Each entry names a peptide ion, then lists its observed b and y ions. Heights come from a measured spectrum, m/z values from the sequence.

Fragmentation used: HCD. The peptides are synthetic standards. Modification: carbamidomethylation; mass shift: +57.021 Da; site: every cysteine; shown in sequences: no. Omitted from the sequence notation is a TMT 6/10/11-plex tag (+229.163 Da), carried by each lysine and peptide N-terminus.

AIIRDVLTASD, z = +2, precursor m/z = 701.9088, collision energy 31
134.045 -> 3 [y(1)]
221.077 -> 20 [y(2)]
292.114 -> 6 [y(3)]
301.207 -> 13 [b(1)]
393.162 -> 6 [y(4)]
399.755 -> 46 [b(5)++]
414.291 -> 8 [b(2)]
449.290 -> 5 [b(6)++]
505.832 -> 19 [b(7)++]
506.246 -> 3 [y(5)]
527.375 -> 4 [b(3)]
556.355 -> 25 [b(8)++]
591.874 -> 58 [b(9)++]
635.390 -> 100 [b(10)++]
798.503 -> 6 [b(5)]
876.442 -> 3 [y(8)]
897.572 -> 5 [b(6)]
989.526 -> 7 [y(9)]
1010.656 -> 5 [b(7)]
1102.610 -> 8 [y(10)]
1111.704 -> 4 [b(8)]
1182.741 -> 5 [b(9)]

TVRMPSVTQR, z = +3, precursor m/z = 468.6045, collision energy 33
175.119 -> 71 [y(1)]
293.697 -> 100 [b(3)++]
331.218 -> 13 [b(1)]
344.193 -> 13 [y(6)++]
404.225 -> 21 [y(3)]
430.286 -> 27 [b(2)]
451.260 -> 24 [b(6)++]
500.794 -> 13 [b(7)++]
503.294 -> 22 [y(4)]
551.318 -> 29 [b(8)++]
590.326 -> 34 [y(5)]
615.347 -> 30 [b(9)++]
687.378 -> 73 [y(6)]
818.419 -> 27 [y(7)]

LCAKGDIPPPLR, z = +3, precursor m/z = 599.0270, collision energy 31
175.119 -> 33 [y(1)]
290.184 -> 2 [y(5)++]
343.254 -> 8 [b(1)]
385.256 -> 2 [y(3)]
466.294 -> 7 [b(4)++]
482.309 -> 3 [y(4)]
494.804 -> 2 [b(5)++]
503.285 -> 3 [b(2)]
552.318 -> 100 [b(6)++]
574.322 -> 2 [b(3)]
579.361 -> 23 [y(5)]
608.860 -> 49 [b(7)++]
611.379 -> 2 [y(9)++]
646.898 -> 3 [y(10)++]
657.386 -> 14 [b(8)++]
692.445 -> 39 [y(6)]
705.913 -> 4 [b(9)++]
726.913 -> 13 [y(11)++]
754.439 -> 1 [b(10)++]
807.472 -> 1 [y(7)]
810.981 -> 12 [b(11)++]
864.494 -> 4 [y(8)]
1103.628 -> 4 [b(6)]
1216.712 -> 6 [b(7)]

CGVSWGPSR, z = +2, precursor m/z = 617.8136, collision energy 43
175.119 -> 100 [y(1)]
262.151 -> 4 [y(2)]
359.204 -> 13 [y(3)]
390.201 -> 33 [b(1)]
416.225 -> 22 [y(4)]
447.222 -> 43 [b(2)]
546.291 -> 44 [b(3)]
602.305 -> 13 [y(5)]
633.323 -> 56 [b(4)]
689.337 -> 11 [y(6)]
788.405 -> 3 [y(7)]
819.402 -> 8 [b(5)]
845.426 -> 17 [y(8)]
876.424 -> 19 [b(6)]